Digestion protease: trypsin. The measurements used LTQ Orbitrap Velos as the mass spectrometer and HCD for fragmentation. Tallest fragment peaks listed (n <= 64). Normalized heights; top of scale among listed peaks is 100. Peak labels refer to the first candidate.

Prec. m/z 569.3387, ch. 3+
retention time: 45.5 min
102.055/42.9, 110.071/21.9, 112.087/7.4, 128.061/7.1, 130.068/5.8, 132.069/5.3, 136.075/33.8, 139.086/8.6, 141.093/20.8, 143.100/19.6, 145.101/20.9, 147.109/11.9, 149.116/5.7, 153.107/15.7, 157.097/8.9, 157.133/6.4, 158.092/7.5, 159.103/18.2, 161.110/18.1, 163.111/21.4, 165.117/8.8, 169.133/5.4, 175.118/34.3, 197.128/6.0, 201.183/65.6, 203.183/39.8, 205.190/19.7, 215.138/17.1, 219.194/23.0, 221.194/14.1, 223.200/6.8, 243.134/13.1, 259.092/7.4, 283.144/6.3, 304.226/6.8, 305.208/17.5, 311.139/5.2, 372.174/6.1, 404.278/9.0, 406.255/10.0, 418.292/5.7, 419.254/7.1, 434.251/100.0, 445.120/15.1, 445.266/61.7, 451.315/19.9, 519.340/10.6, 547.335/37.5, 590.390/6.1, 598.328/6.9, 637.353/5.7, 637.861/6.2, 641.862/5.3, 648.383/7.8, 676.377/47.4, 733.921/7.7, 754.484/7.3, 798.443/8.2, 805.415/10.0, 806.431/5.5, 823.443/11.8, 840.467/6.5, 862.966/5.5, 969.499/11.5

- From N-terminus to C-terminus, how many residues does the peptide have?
  A total of 8 residues.

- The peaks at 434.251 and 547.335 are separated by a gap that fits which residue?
  Delta = 113.084; match: leucine or isoleucine (L/I) (residue mass 113.084).

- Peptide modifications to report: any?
  Yes, this peptide carries an iTRAQ 8-plex tag on the N-terminus and an iTRAQ 8-plex tag on K8.

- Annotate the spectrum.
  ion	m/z
imm. E	102.055
imm. R-NH3	112.087
imm. Y	136.075
tag ion	305.208
a1+	406.255
b1+	434.251
y1+	451.315
a2+	519.340
b2+	547.335
y2-NH3+	590.390
a3+	648.383
b3+	676.377
b4+	823.443

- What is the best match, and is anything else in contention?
  1. [+304.2054]-ELEFYLRK[+304.2054] | 0.99